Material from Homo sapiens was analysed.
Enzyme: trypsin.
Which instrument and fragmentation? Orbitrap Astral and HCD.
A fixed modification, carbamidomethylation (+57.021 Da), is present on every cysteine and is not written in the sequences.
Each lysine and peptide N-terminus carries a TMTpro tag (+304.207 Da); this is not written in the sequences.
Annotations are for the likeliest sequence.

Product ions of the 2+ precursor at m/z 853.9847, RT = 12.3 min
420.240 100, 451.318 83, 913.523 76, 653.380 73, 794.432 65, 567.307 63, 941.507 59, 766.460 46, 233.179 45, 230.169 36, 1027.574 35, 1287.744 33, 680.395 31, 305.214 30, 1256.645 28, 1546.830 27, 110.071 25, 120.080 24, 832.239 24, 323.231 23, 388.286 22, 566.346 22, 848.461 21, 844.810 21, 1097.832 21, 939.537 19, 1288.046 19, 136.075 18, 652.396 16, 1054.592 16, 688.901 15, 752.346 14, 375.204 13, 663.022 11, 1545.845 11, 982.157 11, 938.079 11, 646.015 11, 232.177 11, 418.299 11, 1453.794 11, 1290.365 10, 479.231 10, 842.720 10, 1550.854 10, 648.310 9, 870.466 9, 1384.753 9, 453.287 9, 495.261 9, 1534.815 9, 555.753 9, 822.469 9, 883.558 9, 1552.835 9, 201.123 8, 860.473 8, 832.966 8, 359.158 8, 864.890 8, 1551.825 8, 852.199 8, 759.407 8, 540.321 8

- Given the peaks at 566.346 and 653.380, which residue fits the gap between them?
  A gap of 87.034 fits serine (S), residue mass 87.032.

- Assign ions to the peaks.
  120.08 imm(F)
201.12 IS internal
305.21 cleaved tag
375.20 FIN internal
420.24 b1
451.32 y1
566.35 y2
567.31 b2
652.40 a3
653.38 y3
680.40 b3
766.46 y4
794.43 b4
913.52 y5
941.51 b5
1027.57 y6
1054.59 b6
1256.65 b8
1287.74 y8

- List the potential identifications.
  DFINFISDK
ID confidence: confident, 99%